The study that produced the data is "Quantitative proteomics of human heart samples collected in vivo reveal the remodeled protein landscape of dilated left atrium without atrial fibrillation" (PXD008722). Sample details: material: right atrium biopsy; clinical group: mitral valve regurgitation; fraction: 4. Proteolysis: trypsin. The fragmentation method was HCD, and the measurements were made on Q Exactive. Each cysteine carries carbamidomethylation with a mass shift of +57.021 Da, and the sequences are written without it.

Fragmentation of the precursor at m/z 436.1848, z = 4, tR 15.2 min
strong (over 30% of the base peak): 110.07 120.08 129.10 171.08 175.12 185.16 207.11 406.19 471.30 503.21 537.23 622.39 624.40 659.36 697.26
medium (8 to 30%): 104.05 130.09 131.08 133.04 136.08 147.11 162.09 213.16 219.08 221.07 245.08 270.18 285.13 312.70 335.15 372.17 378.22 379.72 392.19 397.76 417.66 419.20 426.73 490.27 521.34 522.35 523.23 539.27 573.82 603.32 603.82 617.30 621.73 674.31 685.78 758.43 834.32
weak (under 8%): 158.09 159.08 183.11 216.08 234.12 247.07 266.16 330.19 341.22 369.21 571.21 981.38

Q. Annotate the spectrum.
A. 104.05 is imm M | 110.07 is imm H | 120.08 is imm F | 133.04 is imm C(cam) | 158.09 is y1-NH3 | 175.12 is y1 | 207.11 is a2 | 266.16 is internal HK | 285.13 is internal FH | 335.15 is y2 | 372.17 is b3 | 406.19 is y3 | 417.66 is y6++ | 503.21 is y11+++ | 523.23 is b8++ | 537.23 is y4 | 571.21 is y8++ | 621.73 is y9++ | 685.78 is y10++ | 697.26 is y5 | 834.32 is y6 | 981.38 is y7

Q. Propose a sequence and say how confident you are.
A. SFHKTCFHCMACR
How sure: very strong, 99%

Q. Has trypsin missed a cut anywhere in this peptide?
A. 1 (after K4).

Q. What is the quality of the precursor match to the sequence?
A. Since the calculated m/z is 436.1849, the error works out to -0.3 ppm.